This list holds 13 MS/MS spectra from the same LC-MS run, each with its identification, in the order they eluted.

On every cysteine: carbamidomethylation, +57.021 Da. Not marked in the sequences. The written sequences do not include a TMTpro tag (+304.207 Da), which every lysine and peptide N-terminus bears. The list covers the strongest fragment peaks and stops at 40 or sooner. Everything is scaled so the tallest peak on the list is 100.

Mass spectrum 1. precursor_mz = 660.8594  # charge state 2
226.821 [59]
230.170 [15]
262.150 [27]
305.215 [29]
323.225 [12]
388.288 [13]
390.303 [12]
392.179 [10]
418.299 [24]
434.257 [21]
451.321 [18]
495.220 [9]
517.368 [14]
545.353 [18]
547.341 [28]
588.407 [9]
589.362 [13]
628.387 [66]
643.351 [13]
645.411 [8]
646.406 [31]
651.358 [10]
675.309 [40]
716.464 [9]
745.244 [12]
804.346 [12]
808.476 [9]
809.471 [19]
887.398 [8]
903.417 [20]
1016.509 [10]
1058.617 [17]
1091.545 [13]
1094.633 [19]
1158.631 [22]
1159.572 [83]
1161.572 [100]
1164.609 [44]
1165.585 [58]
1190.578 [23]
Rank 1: LVEYYSSR [0.99]
Peak annotations: 262.150 = y_2, 305.215 = whole tag, 390.303 = a_1, 392.179 = int VEY, 418.299 = b_1, 495.220 = y_4-NH3, 517.368 = b_2, 628.387 = b_3-H2O, 646.406 = b_3, 675.309 = y_5, 804.346 = y_6, 809.471 = b_4, 903.417 = y_7

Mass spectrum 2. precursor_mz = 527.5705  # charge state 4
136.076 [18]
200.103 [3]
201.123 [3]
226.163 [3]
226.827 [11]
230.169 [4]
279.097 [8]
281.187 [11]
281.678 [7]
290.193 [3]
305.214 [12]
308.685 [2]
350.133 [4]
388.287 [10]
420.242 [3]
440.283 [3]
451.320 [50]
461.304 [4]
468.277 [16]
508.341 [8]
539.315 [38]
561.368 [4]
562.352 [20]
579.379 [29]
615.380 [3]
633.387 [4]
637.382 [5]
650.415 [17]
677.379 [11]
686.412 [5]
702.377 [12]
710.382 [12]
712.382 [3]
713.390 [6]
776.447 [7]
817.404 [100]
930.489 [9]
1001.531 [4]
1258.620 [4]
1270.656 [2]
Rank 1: DISGVYKVEGK [0.99]
Peak annotations: 136.076 = immonium Y, 226.163 = y_1^2, 305.214 = whole tag, 420.242 = b_1, 451.320 = y_1, 508.341 = y_2, 637.382 = y_3, 677.379 = b_4, 686.412 = b_7^2, 776.447 = b_5
Probably mixed in: YAYDLAQK [z=3] - 539.315 = b_2, 579.379 = y_2, 650.415 = y_3, 702.377 = b_3, 817.404 = b_4, 930.489 = b_5, 1001.531 = b_6

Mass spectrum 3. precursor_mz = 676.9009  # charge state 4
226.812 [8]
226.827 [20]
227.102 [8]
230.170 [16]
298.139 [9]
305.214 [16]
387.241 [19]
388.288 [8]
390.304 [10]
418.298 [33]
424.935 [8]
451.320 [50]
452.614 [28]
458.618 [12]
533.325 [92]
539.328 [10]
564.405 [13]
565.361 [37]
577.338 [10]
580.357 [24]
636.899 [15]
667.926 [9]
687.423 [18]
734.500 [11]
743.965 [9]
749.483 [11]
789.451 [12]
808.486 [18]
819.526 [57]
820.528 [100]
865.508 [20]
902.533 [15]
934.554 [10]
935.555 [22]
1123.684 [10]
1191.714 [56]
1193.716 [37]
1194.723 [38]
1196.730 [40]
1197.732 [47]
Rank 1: LKGHDITIENPEAINK [0.99]
Peak annotations: 298.139 = int PEA, 305.214 = whole tag, 387.241 = b_5^3, 390.304 = a_1, 418.298 = b_1, 424.935 = b_6^3, 451.320 = y_1, 458.618 = b_7^3, 539.328 = b_9^3, 565.361 = y_2, 577.338 = b_10^3, 580.357 = b_5^2, 636.899 = b_6^2, 687.423 = b_7^2, 743.965 = b_8^2, 749.483 = y_4, 808.486 = b_9^2, 865.508 = b_10^2

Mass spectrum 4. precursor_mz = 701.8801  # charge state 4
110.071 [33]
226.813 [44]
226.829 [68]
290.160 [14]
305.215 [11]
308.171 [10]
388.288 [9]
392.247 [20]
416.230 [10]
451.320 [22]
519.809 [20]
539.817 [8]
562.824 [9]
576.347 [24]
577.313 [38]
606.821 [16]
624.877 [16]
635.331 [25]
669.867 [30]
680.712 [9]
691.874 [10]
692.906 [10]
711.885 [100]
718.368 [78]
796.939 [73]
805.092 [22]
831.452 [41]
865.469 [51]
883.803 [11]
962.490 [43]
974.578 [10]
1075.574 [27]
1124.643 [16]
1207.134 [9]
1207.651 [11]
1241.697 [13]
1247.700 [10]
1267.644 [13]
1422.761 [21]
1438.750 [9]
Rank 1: SPGGDIMIHGLPSNPQKYER [0.90]
Peak annotations: 110.071 = immonium H, 305.215 = whole tag, 308.171 = int IHG, 392.247 = b_1, 562.824 = y_6^2, 577.313 = y_12^3, 606.821 = b_9^2, 635.331 = b_10^2, 691.874 = b_11^2, 711.885 = y_9^2, 718.368 = b_5, 796.939 = y_11^2, 805.092 = y_19^3, 831.452 = b_6, 865.469 = y_12^2, 962.490 = b_7, 1075.574 = b_8, 1124.643 = y_6, 1207.134 = y_19^2, 1422.761 = y_9

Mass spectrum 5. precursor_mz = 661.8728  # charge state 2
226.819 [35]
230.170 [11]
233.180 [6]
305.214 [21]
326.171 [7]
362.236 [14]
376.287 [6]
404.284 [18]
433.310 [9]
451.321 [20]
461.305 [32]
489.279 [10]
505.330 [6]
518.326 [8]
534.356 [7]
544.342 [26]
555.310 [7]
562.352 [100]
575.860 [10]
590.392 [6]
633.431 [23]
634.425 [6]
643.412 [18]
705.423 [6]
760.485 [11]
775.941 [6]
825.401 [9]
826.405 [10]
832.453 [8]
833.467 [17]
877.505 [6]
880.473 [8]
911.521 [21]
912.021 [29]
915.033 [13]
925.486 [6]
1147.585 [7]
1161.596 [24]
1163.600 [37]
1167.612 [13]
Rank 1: WTLEASGVR [0.90]
Peak annotations: 305.214 = whole tag, 489.279 = y_5, 705.423 = b_3, 832.453 = y_8

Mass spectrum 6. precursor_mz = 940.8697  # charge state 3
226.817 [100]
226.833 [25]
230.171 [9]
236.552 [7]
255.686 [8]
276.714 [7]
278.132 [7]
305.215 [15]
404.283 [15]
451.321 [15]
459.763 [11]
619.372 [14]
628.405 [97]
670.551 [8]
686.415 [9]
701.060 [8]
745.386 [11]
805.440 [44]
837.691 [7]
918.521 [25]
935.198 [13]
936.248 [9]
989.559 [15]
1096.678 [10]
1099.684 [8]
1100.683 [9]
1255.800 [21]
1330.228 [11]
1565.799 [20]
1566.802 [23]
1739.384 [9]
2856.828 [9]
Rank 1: VSQADIASSSLSDPQFKK [0.90]
Peak annotations: 305.215 = whole tag, 404.283 = b_1, 451.321 = y_1, 619.372 = b_3, 628.405 = y_5^2, 805.440 = b_5, 918.521 = b_6, 935.198 = parent-NH3^3, 989.559 = b_7, 1255.800 = y_5, 1565.799 = b_13, 1566.802 = b_13 iso1

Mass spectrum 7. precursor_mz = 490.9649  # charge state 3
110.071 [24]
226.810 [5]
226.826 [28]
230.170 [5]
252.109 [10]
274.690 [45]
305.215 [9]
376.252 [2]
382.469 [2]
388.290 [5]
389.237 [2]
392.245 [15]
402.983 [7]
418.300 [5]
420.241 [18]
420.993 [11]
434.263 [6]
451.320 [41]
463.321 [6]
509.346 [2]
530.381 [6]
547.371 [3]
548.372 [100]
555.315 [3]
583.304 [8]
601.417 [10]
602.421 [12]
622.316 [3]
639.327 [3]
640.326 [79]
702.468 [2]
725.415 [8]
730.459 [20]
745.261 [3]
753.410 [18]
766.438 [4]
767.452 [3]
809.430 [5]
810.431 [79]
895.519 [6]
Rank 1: DYGIGIPK [0.99]
Peak annotations: 274.690 = y_2^2, 305.215 = whole tag, 392.245 = a_1, 420.241 = b_1, 451.320 = y_1, 548.372 = y_2, 555.315 = a_2, 583.304 = b_2, 622.316 = b_3-H2O, 640.326 = b_3, 725.415 = a_4, 753.410 = b_4, 810.431 = b_5

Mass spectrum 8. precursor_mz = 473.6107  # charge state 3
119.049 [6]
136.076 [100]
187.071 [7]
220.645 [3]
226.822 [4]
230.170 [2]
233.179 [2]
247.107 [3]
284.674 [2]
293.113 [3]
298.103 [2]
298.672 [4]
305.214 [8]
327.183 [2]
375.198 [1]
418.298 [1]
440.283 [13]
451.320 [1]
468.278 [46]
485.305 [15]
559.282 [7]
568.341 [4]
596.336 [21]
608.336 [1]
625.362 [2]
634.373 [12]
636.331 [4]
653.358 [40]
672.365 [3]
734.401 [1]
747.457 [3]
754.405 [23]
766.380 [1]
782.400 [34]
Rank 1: LTDIISPAER [0.90]
Peak annotations: 305.214 = whole tag, 375.198 = y_3, 418.298 = b_1, 559.282 = y_5, 634.373 = b_3, 672.365 = y_6, 747.457 = b_4

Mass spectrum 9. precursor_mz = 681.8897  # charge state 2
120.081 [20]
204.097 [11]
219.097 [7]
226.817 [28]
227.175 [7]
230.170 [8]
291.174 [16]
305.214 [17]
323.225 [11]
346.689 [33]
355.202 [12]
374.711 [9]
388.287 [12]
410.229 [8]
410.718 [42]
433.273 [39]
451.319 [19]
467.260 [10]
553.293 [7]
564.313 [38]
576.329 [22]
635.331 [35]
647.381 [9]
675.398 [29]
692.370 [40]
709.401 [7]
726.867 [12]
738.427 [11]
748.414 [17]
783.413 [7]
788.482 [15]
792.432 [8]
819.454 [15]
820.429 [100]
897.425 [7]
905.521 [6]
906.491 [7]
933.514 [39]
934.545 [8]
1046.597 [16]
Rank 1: QMQQILINA [0.99]
Peak annotations: 204.097 = y_2, 305.214 = whole tag, 433.273 = b_1, 564.313 = b_2, 692.370 = b_3, 792.432 = a_4, 820.429 = b_4, 905.521 = a_5, 933.514 = b_5, 1046.597 = b_6

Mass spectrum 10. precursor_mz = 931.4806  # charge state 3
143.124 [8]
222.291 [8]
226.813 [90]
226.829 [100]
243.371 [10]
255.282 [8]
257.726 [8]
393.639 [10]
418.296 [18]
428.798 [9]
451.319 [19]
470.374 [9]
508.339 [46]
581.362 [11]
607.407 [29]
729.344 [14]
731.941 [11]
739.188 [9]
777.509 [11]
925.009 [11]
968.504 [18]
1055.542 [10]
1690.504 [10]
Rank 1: LYGAGSDSGTFDYFTEAVVGK [0.90]
Peak annotations: 418.296 = b_1, 451.319 = y_1, 508.339 = y_2, 581.362 = b_2, 607.407 = y_3, 777.509 = y_5, 968.504 = b_7, 1055.542 = b_8

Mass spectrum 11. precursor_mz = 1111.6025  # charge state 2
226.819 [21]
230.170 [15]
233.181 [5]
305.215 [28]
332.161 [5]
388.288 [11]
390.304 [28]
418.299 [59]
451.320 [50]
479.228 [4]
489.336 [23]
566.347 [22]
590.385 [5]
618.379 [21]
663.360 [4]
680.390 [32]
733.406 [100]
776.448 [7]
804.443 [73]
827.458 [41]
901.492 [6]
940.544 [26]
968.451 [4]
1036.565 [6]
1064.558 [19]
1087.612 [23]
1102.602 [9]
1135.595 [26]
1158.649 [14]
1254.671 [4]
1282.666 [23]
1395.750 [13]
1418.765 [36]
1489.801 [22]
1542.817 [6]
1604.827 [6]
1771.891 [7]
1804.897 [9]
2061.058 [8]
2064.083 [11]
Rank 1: IAEDAPYAFLFNDK [0.99]
Peak annotations: 305.215 = whole tag, 332.161 = int APY, 390.304 = a_1, 418.299 = b_1, 451.320 = y_1, 479.228 = int PYAF, 489.336 = b_2, 566.347 = y_2, 590.385 = a_3, 618.379 = b_3, 663.360 = y_3-NH3, 680.390 = y_3, 733.406 = b_4, 776.448 = a_5, 804.443 = b_5, 827.458 = y_4, 901.492 = b_6, 940.544 = y_5, 1036.565 = a_7, 1064.558 = b_7, 1087.612 = y_6, 1102.602 = parent-H2O^2, 1135.595 = b_8, 1158.649 = y_7, 1254.671 = a_9, 1282.666 = b_9, 1395.750 = b_10, 1418.765 = y_9, 1489.801 = y_10, 1542.817 = b_11, 1604.827 = y_11, 1771.891 = b_13, 1804.897 = y_13

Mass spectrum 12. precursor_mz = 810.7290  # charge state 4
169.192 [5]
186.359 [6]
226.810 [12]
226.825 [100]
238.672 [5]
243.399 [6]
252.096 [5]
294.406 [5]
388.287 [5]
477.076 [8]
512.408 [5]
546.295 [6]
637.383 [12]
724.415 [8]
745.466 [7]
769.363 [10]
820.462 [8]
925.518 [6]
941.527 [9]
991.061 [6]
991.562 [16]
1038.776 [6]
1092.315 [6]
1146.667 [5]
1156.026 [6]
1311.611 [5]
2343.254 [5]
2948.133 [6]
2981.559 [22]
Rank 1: YDGEPVLEKIEVPVLIISGEK [0.90]
Peak annotations: 637.383 = y_3, 724.415 = y_4, 769.363 = b_4, 820.462 = b_9^2, 941.527 = b_11^2, 991.061 = b_12^2

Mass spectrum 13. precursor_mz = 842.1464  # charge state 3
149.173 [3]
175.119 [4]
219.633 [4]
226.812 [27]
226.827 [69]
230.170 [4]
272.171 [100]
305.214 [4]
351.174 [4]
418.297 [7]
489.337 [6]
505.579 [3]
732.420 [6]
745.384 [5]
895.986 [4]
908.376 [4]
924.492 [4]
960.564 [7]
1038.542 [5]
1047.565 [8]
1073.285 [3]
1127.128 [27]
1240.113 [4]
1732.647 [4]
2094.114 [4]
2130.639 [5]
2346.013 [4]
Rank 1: LAQDTVDVLLKDFADPR [0.90]
Peak annotations: 175.119 = y_1, 272.171 = y_2, 305.214 = whole tag, 418.297 = b_1, 489.337 = b_2, 732.420 = b_4, 960.564 = b_12^2, 1047.565 = b_7, 1127.128 = b_15^2

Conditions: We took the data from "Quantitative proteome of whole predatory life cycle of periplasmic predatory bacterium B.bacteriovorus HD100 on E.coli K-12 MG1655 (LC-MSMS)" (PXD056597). Derived from Bdellovibrio bacteriovorus HD100. Conditions of this sample: strain: HD100 and K-12 MG1655; material: cell pellet; genotype: wild type; medium: Ca/HEPES buffer. The proteins had been digested by trypsin. Data acquired on Orbitrap Fusion Lumos.